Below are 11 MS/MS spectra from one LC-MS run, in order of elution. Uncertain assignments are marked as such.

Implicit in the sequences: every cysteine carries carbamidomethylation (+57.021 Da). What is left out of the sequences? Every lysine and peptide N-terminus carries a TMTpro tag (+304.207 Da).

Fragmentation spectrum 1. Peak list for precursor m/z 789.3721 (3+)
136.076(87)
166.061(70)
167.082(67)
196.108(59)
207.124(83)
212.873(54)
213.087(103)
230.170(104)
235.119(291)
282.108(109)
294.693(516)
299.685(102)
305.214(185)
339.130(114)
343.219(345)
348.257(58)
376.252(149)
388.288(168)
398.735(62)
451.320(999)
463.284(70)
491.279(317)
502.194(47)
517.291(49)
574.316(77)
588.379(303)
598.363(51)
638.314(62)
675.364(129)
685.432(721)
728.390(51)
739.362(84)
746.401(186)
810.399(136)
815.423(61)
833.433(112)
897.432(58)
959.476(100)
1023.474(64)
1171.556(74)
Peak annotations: 136.076 -> imm. Y, 207.124 -> internal PH-CO, 213.087 -> internal PD, 235.119 -> internal PH, 294.693 -> y2 2+, 305.214 -> intact tag, 343.219 -> y3 2+, 348.257 -> a1, 376.252 -> b1, 398.735 -> y4-NH3 2+, 451.320 -> y1, 463.284 -> a2, 491.279 -> b2, 517.291 -> y6 2+, 574.316 -> b3-CH4SO, 588.379 -> y2, 638.314 -> b3, 675.364 -> b4-CH4SO, 685.432 -> y3, 739.362 -> b4, 746.401 -> b5-CH4SO, 810.399 -> b5, 833.433 -> b6-CH4SO, 897.432 -> b6, 1023.474 -> b8-H3PO4
Proposed peptides:
1. ADM[Oxidation]TASGS[Phospho]PDYGQPHK (confidence 95%)

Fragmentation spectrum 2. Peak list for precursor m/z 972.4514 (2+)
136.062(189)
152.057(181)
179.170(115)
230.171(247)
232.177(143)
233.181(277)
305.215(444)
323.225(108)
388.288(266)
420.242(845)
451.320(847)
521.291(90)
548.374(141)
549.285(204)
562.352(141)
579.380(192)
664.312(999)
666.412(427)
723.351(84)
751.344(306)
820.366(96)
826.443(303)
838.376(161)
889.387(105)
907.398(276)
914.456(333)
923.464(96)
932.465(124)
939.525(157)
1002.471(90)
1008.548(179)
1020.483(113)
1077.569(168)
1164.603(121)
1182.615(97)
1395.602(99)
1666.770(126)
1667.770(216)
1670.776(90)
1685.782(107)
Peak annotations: 305.215 -> intact tag, 420.242 -> b1, 451.320 -> y1, 521.291 -> a2, 549.285 -> b2, 562.352 -> y2-NH3, 579.380 -> y2, 664.312 -> b3, 666.412 -> y3, 723.351 -> a4, 751.344 -> b4, 820.366 -> b5-H2O, 826.443 -> y4, 838.376 -> b5, 907.398 -> b6-H3PO4, 923.464 -> prec-H3PO4 2+, 939.525 -> y5, 1008.548 -> y6-H3PO4, 1020.483 -> b7-H3PO4, 1182.615 -> y8-H3PO4
Proposed peptides:
1. DEDSSS[Phospho]LCSQK (confidence 99%)

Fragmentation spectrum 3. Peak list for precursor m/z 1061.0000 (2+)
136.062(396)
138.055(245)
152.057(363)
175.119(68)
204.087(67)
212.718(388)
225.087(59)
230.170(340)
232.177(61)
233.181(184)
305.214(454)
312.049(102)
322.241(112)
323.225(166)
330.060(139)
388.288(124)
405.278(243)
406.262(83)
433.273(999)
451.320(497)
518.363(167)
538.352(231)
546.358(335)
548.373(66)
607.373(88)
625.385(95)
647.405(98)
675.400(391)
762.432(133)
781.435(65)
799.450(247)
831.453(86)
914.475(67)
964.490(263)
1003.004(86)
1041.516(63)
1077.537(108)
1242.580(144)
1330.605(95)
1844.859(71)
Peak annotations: 305.214 -> intact tag, 405.278 -> a1, 433.273 -> b1, 451.320 -> y1, 518.363 -> a2, 538.352 -> y2, 546.358 -> b2, 607.373 -> y3-H2O, 625.385 -> y3, 647.405 -> a3, 675.400 -> b3, 762.432 -> b4, 781.435 -> y5-H2O, 799.450 -> y5, 831.453 -> b5-H3PO4, 914.475 -> y6, 1077.537 -> y7
Proposed peptides:
1. QIESS[Phospho]DYDSSSSK (confidence 50%)
2. QIESSDY[Phospho]DSSSSK (confidence 40%)

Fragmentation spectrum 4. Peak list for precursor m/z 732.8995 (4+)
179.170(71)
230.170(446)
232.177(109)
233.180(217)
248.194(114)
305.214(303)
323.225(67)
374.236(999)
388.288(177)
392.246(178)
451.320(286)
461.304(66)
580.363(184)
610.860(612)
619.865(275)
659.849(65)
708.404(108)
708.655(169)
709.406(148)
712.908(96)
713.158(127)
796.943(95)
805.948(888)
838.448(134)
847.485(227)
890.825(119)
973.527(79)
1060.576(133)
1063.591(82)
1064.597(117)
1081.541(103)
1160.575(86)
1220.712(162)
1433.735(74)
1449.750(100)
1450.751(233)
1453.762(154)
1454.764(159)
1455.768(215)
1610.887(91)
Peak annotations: 305.214 -> intact tag, 451.320 -> y1, 580.363 -> y2, 610.860 -> b6-H3PO4 2+, 659.849 -> b6 2+, 708.404 -> prec-H3PO4 4+, 708.655 -> prec-H3PO4 4+ isotope, 709.406 -> y3, 796.943 -> y8-H2O 2+, 805.948 -> y8 2+, 838.448 -> y4, 847.485 -> internal PTKTD, 1081.541 -> y6, 1220.712 -> b6-H3PO4, 1610.887 -> y8
Proposed peptides:
1. S[Phospho]PTKTDPKNEEEEK (confidence 50%)
2. SPT[Phospho]KTDPKNEEEEK (confidence 25%)
3. SPTKT[Phospho]DPKNEEEEK (confidence 10%)

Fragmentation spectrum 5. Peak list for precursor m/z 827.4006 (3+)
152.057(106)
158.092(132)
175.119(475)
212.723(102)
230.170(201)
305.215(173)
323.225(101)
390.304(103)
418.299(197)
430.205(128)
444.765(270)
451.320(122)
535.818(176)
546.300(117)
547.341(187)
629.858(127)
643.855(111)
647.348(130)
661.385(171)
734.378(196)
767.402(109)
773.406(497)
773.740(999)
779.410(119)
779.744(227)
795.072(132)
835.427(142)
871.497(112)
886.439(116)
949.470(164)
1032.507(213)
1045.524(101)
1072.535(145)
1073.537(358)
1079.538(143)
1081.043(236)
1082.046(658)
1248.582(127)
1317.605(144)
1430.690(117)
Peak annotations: 158.092 -> y1-NH3, 175.119 -> y1, 305.215 -> intact tag, 390.304 -> a1, 418.299 -> b1, 430.205 -> y4-NH3, 444.765 -> b5 2+, 535.818 -> b7-H3PO4 2+, 546.300 -> y5, 547.341 -> b2, 643.855 -> b9-H3PO4 2+, 647.348 -> y6, 661.385 -> b3, 734.378 -> y7, 835.427 -> y8, 871.497 -> b5-NH3, 949.470 -> y9, 1032.507 -> y10-CH4SO, 1248.582 -> y12-CH4SO
Proposed peptides:
1. LENARLS[Phospho]SEM[Oxidation]NTSTVNSAR (confidence 90%)
2. LENARLSS[Phospho]EM[Oxidation]NTSTVNSAR (confidence 10%)

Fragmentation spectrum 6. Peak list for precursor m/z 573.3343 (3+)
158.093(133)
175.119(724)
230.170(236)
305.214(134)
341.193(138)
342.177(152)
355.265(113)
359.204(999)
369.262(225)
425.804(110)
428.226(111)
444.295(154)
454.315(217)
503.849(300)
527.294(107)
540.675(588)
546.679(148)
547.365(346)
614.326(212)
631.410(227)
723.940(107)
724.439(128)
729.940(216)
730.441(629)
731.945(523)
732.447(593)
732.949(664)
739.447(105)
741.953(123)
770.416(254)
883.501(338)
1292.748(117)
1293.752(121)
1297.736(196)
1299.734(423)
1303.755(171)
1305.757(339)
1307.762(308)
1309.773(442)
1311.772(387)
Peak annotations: 158.093 -> y1-NH3, 175.119 -> y1, 305.214 -> intact tag, 341.193 -> y3-H2O, 342.177 -> y3-NH3, 359.204 -> y3, 369.262 -> b1 2+, 425.804 -> b2 2+, 428.226 -> y4-H3PO4, 454.315 -> b3 2+, 503.849 -> b4 2+, 527.294 -> y5-H3PO4, 540.675 -> prec-H3PO4 3+, 547.365 -> b5 2+, 614.326 -> y6-H3PO4, 631.410 -> b7-H3PO4 2+, 770.416 -> y8-H3PO4, 883.501 -> y9-H3PO4
Proposed peptides:
1. KLGVSVS[Phospho]PSR (confidence 99%)

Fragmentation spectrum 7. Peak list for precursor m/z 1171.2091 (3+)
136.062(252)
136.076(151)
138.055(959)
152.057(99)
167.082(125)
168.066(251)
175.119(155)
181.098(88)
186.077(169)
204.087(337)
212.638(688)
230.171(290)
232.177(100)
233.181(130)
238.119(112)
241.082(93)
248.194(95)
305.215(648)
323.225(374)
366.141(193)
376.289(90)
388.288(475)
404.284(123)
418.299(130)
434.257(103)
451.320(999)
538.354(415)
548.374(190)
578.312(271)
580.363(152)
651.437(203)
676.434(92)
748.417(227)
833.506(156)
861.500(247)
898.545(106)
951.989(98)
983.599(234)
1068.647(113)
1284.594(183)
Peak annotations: nothing assigned
Proposed peptides: no confident match

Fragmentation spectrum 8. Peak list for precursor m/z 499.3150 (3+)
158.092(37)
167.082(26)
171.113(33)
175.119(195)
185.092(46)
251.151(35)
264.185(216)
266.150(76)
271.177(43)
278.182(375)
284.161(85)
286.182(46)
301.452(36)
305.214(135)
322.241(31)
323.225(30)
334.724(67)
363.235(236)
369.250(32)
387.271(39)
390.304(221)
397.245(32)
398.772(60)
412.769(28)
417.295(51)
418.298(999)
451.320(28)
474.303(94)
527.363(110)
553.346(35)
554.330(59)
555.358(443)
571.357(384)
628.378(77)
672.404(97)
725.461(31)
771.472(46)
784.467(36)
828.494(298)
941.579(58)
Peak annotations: nothing assigned
Proposed peptides: none found

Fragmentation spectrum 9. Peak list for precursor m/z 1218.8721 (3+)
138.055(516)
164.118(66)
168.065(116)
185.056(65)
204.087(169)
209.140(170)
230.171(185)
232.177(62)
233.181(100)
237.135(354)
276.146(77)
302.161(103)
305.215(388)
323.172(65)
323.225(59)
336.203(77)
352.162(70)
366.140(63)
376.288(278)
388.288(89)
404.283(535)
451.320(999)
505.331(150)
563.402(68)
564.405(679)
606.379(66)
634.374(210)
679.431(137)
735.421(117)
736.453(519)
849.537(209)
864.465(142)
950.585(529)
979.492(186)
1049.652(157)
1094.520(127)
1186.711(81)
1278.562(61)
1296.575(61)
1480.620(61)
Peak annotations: 209.140 -> internal VH-CO, 237.135 -> internal VH, 305.215 -> intact tag, 336.203 -> internal VHV, 352.162 -> internal DVH, 376.288 -> a1, 404.283 -> b1, 451.320 -> y1, 505.331 -> b2, 564.405 -> y2, 606.379 -> a3, 634.374 -> b3, 679.431 -> y3, 735.421 -> b4, 736.453 -> y4, 849.537 -> y5, 864.465 -> b5, 950.585 -> y6, 979.492 -> b6, 1049.652 -> y7, 1094.520 -> b7, 1186.711 -> y8, 1278.562 -> b9-H2O, 1296.575 -> b9, 1480.620 -> b11-H3PO4
Proposed peptides:
1. VTETEDDSDS[Phospho]DSDDDEDDVHVTIGDIK (confidence 45%)
2. VTETEDDSDSDS[Phospho]DDDEDDVHVTIGDIK (confidence 35%)
3. VTETEDDS[Phospho]DSDSDDDEDDVHVTIGDIK (confidence 15%)

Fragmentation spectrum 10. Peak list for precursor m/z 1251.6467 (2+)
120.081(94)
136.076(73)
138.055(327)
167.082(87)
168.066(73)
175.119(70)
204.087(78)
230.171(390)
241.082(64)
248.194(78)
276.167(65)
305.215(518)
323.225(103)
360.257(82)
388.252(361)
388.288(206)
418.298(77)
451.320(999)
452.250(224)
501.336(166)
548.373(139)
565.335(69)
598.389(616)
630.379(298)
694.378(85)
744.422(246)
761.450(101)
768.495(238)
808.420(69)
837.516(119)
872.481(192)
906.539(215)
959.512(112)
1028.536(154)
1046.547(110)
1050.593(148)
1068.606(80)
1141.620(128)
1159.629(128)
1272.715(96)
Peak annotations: 120.081 -> imm. F, 305.215 -> intact tag, 451.320 -> y1, 452.250 -> b1, 501.336 -> b2-CH4SO, 565.335 -> b2, 598.389 -> y2, 630.379 -> b3-CH4SO, 694.378 -> b3, 744.422 -> b4-CH4SO, 768.495 -> y4, 808.420 -> b4, 837.516 -> y5-H3PO4, 872.481 -> b5-CH4SO, 959.512 -> b6-CH4SO, 1046.547 -> b7-CH4SO, 1068.606 -> y8-H3PO4, 1159.629 -> b8-CH4SO, 1272.715 -> b9-CH4SO
Proposed peptides:
1. M[Oxidation]LENQSSLLSGSS[Phospho]GIFK (confidence 75%)
2. M[Oxidation]LENQSSLLS[Phospho]GSSGIFK (confidence 10%)
3. M[Oxidation]LENQSSLLSGS[Phospho]SGIFK (confidence 10%)

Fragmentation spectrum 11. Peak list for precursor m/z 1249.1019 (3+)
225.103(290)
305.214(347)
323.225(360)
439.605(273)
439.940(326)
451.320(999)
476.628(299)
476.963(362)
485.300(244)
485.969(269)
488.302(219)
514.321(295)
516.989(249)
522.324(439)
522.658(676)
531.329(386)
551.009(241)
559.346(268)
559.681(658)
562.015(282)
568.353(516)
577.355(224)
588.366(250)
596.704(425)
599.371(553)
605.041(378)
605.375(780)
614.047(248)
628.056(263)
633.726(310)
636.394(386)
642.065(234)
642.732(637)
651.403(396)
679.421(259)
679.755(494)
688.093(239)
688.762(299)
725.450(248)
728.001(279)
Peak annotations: nothing assigned
Proposed peptides: unidentified

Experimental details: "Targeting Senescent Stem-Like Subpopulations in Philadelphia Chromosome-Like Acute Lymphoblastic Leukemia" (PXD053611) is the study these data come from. The sample analysed here came from Mus musculus. Digestion was done with trypsin. Spectra from Q Exactive HF, fragmentation method HCD.